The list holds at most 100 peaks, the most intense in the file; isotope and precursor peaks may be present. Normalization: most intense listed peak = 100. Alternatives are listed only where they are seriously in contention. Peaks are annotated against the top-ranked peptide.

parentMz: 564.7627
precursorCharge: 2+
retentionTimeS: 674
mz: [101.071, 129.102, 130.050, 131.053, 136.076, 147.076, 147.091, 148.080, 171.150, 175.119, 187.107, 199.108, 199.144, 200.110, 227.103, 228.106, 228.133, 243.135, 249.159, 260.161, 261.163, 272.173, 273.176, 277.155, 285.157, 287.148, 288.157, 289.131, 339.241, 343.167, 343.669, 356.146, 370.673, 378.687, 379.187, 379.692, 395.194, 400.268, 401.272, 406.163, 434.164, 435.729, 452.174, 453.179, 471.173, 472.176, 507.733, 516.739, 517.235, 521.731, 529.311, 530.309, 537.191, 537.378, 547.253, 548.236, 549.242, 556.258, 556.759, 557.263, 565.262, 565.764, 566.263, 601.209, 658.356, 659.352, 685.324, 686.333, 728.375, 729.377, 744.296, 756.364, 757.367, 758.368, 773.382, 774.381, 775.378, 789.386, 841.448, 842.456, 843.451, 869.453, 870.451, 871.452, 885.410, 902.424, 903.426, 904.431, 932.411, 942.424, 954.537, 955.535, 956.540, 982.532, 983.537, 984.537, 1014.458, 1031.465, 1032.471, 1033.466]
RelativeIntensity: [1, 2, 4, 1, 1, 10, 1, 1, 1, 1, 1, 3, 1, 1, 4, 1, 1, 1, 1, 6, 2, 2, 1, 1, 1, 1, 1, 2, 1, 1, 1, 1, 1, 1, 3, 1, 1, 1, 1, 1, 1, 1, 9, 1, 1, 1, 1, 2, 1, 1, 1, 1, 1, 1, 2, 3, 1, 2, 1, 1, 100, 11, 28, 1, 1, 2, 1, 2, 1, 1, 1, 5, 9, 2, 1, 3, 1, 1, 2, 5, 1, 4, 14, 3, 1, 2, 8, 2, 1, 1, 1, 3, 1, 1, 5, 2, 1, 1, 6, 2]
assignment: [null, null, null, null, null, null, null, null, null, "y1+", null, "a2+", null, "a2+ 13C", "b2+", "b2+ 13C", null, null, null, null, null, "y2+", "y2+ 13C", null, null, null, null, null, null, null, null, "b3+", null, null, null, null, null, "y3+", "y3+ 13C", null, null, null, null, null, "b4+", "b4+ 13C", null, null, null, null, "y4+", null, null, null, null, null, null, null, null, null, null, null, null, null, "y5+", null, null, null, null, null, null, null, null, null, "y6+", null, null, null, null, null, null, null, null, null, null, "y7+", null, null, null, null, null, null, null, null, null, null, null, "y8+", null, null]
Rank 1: PEEDEEKPR, secure
Elemental formula: C46H73N13O20
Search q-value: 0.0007
Cleavage: one end was not made by the enzyme
Order taken from the database: none

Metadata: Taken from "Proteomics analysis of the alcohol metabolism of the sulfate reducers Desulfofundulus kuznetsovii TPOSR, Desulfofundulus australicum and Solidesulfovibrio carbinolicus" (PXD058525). Sample conditions: organism: Desulfofundulus kuznetsovii; strain: TPOSR; material: cells; genotype: wild type; treatment: electron donor: butanol; dose: 5 mM; medium: sulfate basal medium with cobalt and vitamin B12; time: mid-exponential phase; setting: 55 °C. The peptides result from digestion with trypsin. Fragmentation: HCD; instrument: Orbitrap Exploris 480.